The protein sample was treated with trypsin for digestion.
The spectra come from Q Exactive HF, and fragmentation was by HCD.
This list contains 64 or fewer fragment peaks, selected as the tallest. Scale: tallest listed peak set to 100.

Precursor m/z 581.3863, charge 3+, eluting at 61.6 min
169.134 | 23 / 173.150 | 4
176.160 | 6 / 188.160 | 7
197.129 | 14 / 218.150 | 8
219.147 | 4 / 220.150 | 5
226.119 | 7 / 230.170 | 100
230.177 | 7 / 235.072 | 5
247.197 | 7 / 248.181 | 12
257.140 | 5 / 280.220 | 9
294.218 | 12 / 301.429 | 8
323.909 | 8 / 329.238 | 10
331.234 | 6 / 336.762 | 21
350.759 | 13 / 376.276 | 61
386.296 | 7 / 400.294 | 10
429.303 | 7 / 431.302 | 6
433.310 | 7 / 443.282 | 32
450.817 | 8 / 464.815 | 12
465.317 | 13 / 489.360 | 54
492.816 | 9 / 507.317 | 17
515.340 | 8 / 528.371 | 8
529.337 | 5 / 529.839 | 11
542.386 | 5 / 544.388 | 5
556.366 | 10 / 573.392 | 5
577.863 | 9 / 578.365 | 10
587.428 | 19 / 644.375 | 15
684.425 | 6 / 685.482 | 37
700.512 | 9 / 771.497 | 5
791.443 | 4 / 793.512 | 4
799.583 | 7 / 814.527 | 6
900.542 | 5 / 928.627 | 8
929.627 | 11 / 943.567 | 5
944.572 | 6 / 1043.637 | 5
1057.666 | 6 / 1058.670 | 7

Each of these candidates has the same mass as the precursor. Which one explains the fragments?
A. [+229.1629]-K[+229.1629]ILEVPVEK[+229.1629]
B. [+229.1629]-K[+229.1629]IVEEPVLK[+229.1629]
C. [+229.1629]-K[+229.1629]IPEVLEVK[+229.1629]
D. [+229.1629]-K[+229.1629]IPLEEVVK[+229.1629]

B.

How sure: confident
Labelled peaks: whole tag = 230.170 | b1(2+) = 294.218 | b2(2+) = 350.759 | y1 = 376.276 | b3(2+) = 400.294 | b4(2+) = 464.815 | b4(2+) M+1 = 465.317 | y2 = 489.360 | b5(2+) = 529.337 | b6(2+) = 577.863 | y8(2+) = 578.365 | b1 = 587.428 | y4 = 685.482 | b2 = 700.512 | b3 = 799.583 | y5 = 814.527 | b4 = 928.627 | y6 = 943.567 | b5 = 1057.666 | b5 M+1 = 1058.670